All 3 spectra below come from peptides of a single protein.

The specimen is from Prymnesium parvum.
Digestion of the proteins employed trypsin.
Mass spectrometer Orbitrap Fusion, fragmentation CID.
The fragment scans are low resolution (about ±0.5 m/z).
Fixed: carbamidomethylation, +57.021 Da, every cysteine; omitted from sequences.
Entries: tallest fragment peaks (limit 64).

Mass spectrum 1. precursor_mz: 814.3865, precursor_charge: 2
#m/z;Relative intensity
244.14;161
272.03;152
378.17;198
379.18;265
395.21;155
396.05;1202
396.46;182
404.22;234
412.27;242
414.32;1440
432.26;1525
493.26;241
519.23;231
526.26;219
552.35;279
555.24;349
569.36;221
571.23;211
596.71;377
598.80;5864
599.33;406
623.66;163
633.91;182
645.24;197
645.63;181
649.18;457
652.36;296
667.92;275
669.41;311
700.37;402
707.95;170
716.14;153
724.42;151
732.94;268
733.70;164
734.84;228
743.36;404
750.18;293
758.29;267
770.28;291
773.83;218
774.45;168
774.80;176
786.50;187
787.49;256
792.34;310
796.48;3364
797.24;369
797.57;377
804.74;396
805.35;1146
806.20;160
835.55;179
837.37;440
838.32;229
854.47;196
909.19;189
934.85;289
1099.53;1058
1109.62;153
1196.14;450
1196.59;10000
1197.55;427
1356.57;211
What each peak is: 1099.53 y11+; 1196.59 y12+; 598.80 y12++; 743.36 y15++; 432.26 b5+; 1356.57 b15+; 526.26 y6-H2O+; 414.32 b5-H2O+; 404.22 a5+; 805.35 precursor-H2O++; 1197.55 y12+ isotope
Best match: AATSTPPPMETSGGAPR
Est. probability: 99%

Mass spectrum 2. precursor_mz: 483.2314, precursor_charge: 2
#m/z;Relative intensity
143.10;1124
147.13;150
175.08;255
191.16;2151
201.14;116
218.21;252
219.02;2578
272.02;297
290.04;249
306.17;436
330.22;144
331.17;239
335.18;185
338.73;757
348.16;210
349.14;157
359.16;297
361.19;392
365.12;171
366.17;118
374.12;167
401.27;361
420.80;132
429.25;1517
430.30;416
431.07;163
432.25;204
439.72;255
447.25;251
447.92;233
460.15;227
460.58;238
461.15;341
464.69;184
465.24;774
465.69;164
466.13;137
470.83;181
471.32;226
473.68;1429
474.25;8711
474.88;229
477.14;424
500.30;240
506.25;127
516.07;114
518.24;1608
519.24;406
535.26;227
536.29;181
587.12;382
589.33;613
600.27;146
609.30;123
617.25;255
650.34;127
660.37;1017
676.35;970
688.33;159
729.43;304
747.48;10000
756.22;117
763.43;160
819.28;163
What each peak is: 218.21 y2+; 331.17 y3+; 589.33 y5+; 660.37 y6+; 747.48 y7+; 439.72 y8++; 219.02 b2+; 306.17 b3+; 729.43 y7-H2O+; 359.16 b4-H2O+; 617.25 b6-H2O+; 191.16 a2+; 474.25 precursor-H2O++
Best match: SMSAEEIAK
Est. probability: 99%

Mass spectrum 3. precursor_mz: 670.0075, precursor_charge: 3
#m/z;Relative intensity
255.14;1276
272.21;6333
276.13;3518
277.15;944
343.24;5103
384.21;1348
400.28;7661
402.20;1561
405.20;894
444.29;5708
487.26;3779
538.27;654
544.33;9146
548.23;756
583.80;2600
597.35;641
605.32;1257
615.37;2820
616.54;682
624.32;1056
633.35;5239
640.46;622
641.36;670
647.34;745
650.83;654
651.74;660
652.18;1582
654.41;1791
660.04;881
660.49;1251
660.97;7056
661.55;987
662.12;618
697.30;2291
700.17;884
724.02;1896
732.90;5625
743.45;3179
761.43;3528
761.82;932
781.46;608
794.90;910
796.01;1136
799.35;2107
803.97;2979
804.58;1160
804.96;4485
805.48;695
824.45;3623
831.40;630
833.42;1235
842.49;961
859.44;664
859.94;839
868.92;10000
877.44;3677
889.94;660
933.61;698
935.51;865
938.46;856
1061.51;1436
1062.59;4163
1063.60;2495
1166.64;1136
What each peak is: 272.21 y2+; 343.24 y3+; 400.28 y4+; 487.26 y5+; 544.33 y6+; 615.37 y7+; 743.45 y9+; 842.49 y10+; 605.32 y14++; 803.97 y18++; 933.61 y21++; 402.20 b5+; 799.35 b9+; 1166.64 b13+; 583.80 b13++; 633.35 b14++; 697.30 b16++; 732.90 b17++; 761.43 b18++; 804.96 b19++; 833.42 b20++; 868.92 b21++; 255.14 y2-NH3+; 597.35 y7-H2O+; 654.41 y8-H2O+; 794.90 y18-H2O++; 384.21 b5-H2O+; 781.46 b9-H2O+; 624.32 b14-H2O++; 660.04 b15-H2O++; 724.02 b17-H2O++; 796.01 b19-H2O++; 859.94 b21-H2O++; 824.45 b20-H2O++ or y10-H2O+; 616.54 y7+ isotope
Best match: AAASTPSNVPQAAVAGAGSGAPR
Est. probability: 99%

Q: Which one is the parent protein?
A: Uncharacterized protein (AB1Y20_012930, A0AB34IMR4).

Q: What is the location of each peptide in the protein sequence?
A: AATSTPPPMETSGGAPR (308-324), AAASTPSNVPQAAVAGAGSGAPR (478-500), SMSAEEIAK (727-735).

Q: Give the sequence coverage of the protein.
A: Sequence coverage: 49/976 residues, 5%.